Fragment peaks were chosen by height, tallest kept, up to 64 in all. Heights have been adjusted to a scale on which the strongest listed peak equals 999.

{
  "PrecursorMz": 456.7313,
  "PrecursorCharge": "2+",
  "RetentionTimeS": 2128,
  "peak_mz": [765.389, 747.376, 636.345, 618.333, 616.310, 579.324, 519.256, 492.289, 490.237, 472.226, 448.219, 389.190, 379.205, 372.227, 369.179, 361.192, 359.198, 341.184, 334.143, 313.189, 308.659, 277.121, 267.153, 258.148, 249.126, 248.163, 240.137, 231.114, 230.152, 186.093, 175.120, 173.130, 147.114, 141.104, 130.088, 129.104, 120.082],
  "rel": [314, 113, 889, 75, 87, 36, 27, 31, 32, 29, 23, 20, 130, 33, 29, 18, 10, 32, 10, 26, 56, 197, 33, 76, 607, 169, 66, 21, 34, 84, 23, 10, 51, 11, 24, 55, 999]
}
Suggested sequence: FEGSLMTK (very strong, 99%)
Modified residues: none
Formula: C40H65N9O13S
Intensity explained: 88%
Cleavages seen: 7 of 7
Species: Homo sapiens
Peak annotations: 147.114 y1, 248.163 y2, 379.205 y3, 492.289 y4, 579.324 y5, 636.345 y6, 765.389 y7, 277.121 b2, 334.143 b3, 129.104 y1-H2O, 130.088 y1-NH3, 230.152 y2-H2O, 361.192 y3-H2O, 618.333 y6-H2O, 747.376 y7-H2O, 249.126 a2, 448.219 precursor-NH3^2+, 240.137 int GSL-H2O, 258.148 int GSL, 389.190 int GSLM, 120.082 imm(F)

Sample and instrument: The sample analysed here came from Homo sapiens. Proteolysis: trypsin. Fragmentation technique: HCD.